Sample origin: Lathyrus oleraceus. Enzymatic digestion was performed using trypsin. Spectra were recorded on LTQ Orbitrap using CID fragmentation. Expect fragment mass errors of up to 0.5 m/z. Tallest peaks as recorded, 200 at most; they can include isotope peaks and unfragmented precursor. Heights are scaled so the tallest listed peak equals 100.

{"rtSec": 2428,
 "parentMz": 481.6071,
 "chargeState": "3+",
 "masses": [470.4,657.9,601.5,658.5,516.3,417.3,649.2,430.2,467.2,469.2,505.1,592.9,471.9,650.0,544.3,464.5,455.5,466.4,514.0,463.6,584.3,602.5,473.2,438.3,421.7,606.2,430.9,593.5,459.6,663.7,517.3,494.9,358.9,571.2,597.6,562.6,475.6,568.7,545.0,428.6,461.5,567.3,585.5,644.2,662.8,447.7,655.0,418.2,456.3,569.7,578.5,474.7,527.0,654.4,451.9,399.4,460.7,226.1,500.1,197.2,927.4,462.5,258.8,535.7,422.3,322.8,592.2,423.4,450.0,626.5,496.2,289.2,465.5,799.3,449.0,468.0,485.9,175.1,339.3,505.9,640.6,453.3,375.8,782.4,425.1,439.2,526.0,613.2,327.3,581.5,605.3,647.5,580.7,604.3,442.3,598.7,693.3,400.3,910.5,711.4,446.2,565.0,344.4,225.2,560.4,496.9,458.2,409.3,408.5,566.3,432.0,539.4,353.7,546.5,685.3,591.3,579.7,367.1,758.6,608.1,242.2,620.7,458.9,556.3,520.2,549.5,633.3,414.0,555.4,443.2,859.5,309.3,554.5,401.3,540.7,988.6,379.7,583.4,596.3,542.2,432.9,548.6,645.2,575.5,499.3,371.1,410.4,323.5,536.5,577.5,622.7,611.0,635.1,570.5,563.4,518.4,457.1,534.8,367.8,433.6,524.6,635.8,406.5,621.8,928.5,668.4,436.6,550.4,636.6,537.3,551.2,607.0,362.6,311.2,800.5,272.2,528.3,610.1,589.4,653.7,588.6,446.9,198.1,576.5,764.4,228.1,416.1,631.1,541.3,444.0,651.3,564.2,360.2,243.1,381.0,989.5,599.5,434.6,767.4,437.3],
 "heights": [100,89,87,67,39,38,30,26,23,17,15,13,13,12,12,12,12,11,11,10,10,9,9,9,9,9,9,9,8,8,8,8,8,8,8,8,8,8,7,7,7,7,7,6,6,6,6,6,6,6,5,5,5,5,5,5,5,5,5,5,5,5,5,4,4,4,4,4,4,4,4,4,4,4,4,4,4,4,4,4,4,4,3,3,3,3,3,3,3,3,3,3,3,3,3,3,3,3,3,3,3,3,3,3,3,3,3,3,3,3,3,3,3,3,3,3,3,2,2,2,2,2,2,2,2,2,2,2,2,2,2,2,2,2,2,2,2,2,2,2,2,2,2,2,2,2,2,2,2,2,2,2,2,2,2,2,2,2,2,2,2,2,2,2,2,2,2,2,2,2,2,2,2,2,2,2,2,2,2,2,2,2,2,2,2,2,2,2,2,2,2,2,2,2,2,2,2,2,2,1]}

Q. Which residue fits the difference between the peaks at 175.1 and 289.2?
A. The interval measures 114.1 and matches asparagine (N), residue mass 114.0.

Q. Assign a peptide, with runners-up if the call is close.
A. KLNVETNKVQNR
Probability correct: 99%

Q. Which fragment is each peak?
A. {"175.1": "y1", "289.2": "y2", "417.3": "y3", "516.3": "y4", "758.6": "y6", "859.5": "y7", "430.2": "y7++", "988.6": "y8", "544.3": "y9++", "601.5": "y10++", "657.9": "y11++", "242.2": "b2", "584.3": "b5", "464.5": "b8++", "514.0": "b9++", "438.3": "b4-NH3", "505.1": "b9-H2O++", "455.5": "b4 or b8-H2O++", "418.2": "y3 isotope", "439.2": "b4-NH3 isotope", "517.3": "y4 isotope", "989.5": "y8 isotope"}

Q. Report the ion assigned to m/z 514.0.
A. That's b9++ at m/z 514.0, in other words the first 9 residues (KLNVETNKV), charge 2+.